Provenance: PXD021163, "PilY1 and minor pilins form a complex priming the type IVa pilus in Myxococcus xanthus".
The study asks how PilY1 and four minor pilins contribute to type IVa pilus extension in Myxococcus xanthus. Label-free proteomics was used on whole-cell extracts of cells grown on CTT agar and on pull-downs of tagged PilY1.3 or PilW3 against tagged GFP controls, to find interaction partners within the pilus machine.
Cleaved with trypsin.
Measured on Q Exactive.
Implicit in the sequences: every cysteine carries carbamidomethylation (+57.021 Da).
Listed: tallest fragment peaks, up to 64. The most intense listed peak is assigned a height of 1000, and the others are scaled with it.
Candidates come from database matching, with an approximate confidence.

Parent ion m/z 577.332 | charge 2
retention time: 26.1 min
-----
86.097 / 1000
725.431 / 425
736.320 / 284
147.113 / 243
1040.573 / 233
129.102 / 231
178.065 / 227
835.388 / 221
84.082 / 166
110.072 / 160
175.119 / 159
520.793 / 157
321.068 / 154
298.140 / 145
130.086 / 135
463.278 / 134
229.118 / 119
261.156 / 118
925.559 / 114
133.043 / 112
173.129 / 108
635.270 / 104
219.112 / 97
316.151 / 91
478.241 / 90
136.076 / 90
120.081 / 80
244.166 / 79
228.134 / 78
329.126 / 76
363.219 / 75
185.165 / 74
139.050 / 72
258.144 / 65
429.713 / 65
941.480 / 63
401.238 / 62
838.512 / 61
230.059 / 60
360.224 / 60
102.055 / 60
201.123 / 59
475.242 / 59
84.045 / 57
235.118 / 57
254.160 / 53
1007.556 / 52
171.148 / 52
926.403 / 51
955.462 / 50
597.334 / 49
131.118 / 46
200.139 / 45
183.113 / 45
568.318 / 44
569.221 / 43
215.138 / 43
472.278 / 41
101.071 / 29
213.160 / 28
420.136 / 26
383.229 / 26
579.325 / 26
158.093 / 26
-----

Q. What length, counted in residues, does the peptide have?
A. A total of 10 residues.

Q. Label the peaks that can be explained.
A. 147.113 = y(1)+; 472.278 = y(4)+; 725.431 = y(6)+; 363.219 = y(6)++; 838.512 = y(7)+; 925.559 = y(8)+; 463.278 = y(8)++; 1040.573 = y(9)+; 520.793 = y(9)++; 229.118 = b(2)+; 316.151 = b(3)+; 1007.556 = b(9)+; 129.102 = y(1)-H2O+; 130.086 = y(1)-NH3+; 258.144 = y(2)-H2O+; 298.140 = b(3)-H2O+; 201.123 = a(2)+; 254.160 = int(PR); 579.325 = int(PRPVE); 84.045 = imm. E-H2O; 84.082 = imm. K-NH3; 86.097 = imm. L/I; 102.055 = imm. E

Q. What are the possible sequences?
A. LN(+0.98)SLPRPVEK (prob. 99%)

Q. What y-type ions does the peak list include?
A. y1, y4, y6, y7, y8 and y9.

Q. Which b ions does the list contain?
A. b2, b3 and b9.

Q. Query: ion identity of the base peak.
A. It is imm. L/I at m/z 86.097: the immonium ion of leucine or isoleucine.